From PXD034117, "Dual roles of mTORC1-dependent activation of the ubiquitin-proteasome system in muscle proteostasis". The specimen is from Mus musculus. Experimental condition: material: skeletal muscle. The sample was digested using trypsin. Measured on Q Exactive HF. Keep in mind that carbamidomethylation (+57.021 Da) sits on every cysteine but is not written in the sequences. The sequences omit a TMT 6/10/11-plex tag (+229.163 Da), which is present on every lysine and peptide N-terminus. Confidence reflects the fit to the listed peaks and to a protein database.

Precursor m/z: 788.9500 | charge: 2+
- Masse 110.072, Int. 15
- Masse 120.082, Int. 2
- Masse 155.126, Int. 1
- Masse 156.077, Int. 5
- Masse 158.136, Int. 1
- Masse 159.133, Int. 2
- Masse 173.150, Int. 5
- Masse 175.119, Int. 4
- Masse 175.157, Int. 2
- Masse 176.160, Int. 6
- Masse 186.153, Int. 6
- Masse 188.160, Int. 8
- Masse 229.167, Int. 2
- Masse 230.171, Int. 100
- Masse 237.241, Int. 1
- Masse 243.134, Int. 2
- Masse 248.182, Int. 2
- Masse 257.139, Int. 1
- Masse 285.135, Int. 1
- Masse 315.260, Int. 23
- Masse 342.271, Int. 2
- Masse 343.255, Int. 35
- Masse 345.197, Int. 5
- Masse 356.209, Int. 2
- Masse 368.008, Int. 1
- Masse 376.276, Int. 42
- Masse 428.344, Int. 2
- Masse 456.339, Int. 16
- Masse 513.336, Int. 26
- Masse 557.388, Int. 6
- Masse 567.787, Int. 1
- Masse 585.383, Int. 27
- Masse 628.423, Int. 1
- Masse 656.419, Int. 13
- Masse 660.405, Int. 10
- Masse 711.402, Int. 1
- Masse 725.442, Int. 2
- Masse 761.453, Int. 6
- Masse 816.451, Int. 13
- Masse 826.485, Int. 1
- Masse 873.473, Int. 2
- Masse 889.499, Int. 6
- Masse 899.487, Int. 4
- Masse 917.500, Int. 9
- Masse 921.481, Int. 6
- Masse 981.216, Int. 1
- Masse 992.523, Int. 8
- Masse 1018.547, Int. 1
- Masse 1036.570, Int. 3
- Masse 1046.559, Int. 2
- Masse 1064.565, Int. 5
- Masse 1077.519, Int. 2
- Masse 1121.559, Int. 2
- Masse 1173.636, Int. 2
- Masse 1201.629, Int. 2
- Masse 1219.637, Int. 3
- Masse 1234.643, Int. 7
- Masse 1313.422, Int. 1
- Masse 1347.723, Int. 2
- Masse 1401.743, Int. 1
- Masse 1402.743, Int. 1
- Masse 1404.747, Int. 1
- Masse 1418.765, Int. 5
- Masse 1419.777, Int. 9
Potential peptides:
  LLEACTFHK - confident
Molecular formula: C66[13C]8H119N15[15N]2O18S | Calculated monoisotopic mass: 1575.8849 Da | Precursor mass error: +0.4 ppm | Intensity explained: 81% | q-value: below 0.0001 | Neutral mass: 1575.885 Da | Residues whose order the peaks leave open: none
Explained peaks:
- Masse 110.072, Int. 15 imm(H)
- Masse 120.082, Int. 2 imm(F)
- Masse 155.126, Int. 1 n/a
- Masse 156.077, Int. 5 n/a
- Masse 158.136, Int. 1 n/a
- Masse 159.133, Int. 2 n/a
- Masse 173.150, Int. 5 n/a
- Masse 175.119, Int. 4 n/a
- Masse 175.157, Int. 2 n/a
- Masse 176.160, Int. 6 n/a
- Masse 186.153, Int. 6 n/a
- Masse 188.160, Int. 8 n/a
- Masse 229.167, Int. 2 n/a
- Masse 230.171, Int. 100 intact tag
- Masse 237.241, Int. 1 n/a
- Masse 243.134, Int. 2 LE internal
- Masse 248.182, Int. 2 n/a
- Masse 257.139, Int. 1 FH-CO internal
- Masse 285.135, Int. 1 FH internal
- Masse 315.260, Int. 23 a1
- Masse 342.271, Int. 2 n/a
- Masse 343.255, Int. 35 b1
- Masse 345.197, Int. 5 n/a
- Masse 356.209, Int. 2 n/a
- Masse 368.008, Int. 1 n/a
- Masse 376.276, Int. 42 y1
- Masse 428.344, Int. 2 a2
- Masse 456.339, Int. 16 b2
- Masse 513.336, Int. 26 y2
- Masse 557.388, Int. 6 a3
- Masse 567.787, Int. 1 n/a
- Masse 585.383, Int. 27 b3
- Masse 628.423, Int. 1 a4
- Masse 656.419, Int. 13 b4
- Masse 660.405, Int. 10 y3
- Masse 711.402, Int. 1 n/a
- Masse 725.442, Int. 2 n/a
- Masse 761.453, Int. 6 y4
- Masse 816.451, Int. 13 b5
- Masse 826.485, Int. 1 n/a
- Masse 873.473, Int. 2 n/a
- Masse 889.499, Int. 6 a6
- Masse 899.487, Int. 4 b6-H2O
- Masse 917.500, Int. 9 b6
- Masse 921.481, Int. 6 y5
- Masse 981.216, Int. 1 n/a
- Masse 992.523, Int. 8 y6
- Masse 1018.547, Int. 1 n/a
- Masse 1036.570, Int. 3 a7
- Masse 1046.559, Int. 2 b7-H2O
- Masse 1064.565, Int. 5 b7
- Masse 1077.519, Int. 2 n/a
- Masse 1121.559, Int. 2 y7
- Masse 1173.636, Int. 2 a8
- Masse 1201.629, Int. 2 b8
- Masse 1219.637, Int. 3 n/a
- Masse 1234.643, Int. 7 y8
- Masse 1313.422, Int. 1 n/a
- Masse 1347.723, Int. 2 n/a
- Masse 1401.743, Int. 1 n/a
- Masse 1402.743, Int. 1 n/a
- Masse 1404.747, Int. 1 n/a
- Masse 1418.765, Int. 5 n/a
- Masse 1419.777, Int. 9 n/a